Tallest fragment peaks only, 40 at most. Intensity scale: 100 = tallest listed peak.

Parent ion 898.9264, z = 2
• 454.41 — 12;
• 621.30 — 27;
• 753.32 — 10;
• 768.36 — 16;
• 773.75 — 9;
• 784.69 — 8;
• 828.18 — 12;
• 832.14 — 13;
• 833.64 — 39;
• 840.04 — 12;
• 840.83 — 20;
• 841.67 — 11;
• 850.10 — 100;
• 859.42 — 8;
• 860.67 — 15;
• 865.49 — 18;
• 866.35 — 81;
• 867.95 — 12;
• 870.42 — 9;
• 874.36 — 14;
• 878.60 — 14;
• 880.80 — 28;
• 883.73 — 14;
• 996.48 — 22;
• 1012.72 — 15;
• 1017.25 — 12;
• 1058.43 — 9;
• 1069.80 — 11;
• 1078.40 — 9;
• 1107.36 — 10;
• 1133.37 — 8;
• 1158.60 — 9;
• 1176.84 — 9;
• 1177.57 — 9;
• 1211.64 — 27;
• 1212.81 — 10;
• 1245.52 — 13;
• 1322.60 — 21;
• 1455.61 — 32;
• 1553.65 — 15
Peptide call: TGDALQSQDIFS(+79.97)PIPK
How sure: strong
PTMs: phosphorylation on S12
Calculated mass: 1795.8393 Da
Precursor mass error: -0.6 ppm
Explained intensity: 42%
Bonds covered: 6 of 15
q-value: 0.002
Stretches of unproven order: T1-Q6, S7-Q8, D9-I10, P13-I14, P15-K16
Peak assignments:
m/z 454.41: y4
m/z 621.30: y5
m/z 753.32: y13-H2O^2+
m/z 768.36: y6
m/z 850.10: parent-H3PO4^2+
m/z 996.48: y8
m/z 1158.60: b11-H2O
m/z 1211.64: y10
m/z 1212.81: y10 isotope
m/z 1245.52: b12-H3PO4
m/z 1322.60: y11-NH3
m/z 1455.61: b14-H3PO4
m/z 1553.65: b14

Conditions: The sample under study is from Arabidopsis thaliana. Guard cell protoplasts, TCA precipitation, urea lysis, reduction/alkylation, Lys-C/trypsin digestion, HAMMOC titania phosphopeptide enrichment, nanoLC C18 (80 min gradient), LTQ-Orbitrap DDA. Experimental condition: material: guard cell protoplasts; extract: phosphopeptide enrichment (HAMMOC titania). Digestion protease: trypsin. Acquired on LTQ Orbitrap. Expect fragment mass errors of up to 0.5 m/z.